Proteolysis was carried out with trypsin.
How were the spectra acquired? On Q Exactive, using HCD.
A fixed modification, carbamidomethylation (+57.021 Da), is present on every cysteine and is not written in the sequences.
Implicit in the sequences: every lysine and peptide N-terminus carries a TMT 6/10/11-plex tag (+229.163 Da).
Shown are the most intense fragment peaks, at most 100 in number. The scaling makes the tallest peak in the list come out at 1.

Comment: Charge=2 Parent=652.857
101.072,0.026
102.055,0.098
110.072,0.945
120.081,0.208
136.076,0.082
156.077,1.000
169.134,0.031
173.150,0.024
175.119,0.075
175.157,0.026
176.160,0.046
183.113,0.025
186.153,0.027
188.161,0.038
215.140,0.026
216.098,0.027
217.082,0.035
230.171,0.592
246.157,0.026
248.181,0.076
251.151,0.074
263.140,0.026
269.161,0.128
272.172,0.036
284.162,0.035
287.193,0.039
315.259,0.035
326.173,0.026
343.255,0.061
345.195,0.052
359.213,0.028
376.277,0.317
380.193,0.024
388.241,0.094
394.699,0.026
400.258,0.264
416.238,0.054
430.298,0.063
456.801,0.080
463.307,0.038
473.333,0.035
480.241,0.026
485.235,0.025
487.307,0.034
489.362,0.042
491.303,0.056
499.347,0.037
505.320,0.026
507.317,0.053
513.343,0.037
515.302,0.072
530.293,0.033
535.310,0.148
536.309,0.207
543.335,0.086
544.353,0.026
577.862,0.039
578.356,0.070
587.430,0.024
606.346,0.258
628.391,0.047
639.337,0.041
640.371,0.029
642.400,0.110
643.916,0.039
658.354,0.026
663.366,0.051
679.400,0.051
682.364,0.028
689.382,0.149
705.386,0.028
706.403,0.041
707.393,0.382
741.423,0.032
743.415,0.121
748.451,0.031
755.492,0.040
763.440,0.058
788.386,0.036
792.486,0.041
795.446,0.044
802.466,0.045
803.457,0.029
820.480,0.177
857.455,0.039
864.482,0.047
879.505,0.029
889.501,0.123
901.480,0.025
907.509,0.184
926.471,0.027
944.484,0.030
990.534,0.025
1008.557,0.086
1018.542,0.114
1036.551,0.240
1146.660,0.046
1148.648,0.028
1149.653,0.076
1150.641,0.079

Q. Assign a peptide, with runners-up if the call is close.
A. GTFATLSELH - 0.99

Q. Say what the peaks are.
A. 156.077 -> y1, 110.072 -> Imm-H, 230.171 -> tag ion, 707.393 -> b5, 606.346 -> b4, 1036.551 -> b8, 120.081 -> Imm-F, 907.509 -> b7, 820.480 -> b6, 689.382 -> b5-H2O, 535.310 -> b3, 269.161 -> y2, 889.501 -> b7-H2O, 1018.542 -> b8-H2O, 102.055 -> Imm-E, 388.241 -> b2, 1008.557 -> a8, 251.151 -> y2-H2O, 507.317 -> a3, 679.400 -> a5, 802.466 -> b6-H2O, 792.486 -> a6, 287.193 -> b1, 217.082 -> internal-SE, 215.140 -> internal-TL, 485.235 -> y4, 380.193 -> y3-H2O

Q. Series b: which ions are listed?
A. b1, b2, b3, b4, b5, b6, b7 and b8.

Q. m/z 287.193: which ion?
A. The signal at m/z 287.193 corresponds to b1, namely the first residue (G), charge 1+.

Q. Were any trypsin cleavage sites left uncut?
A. No missed sites.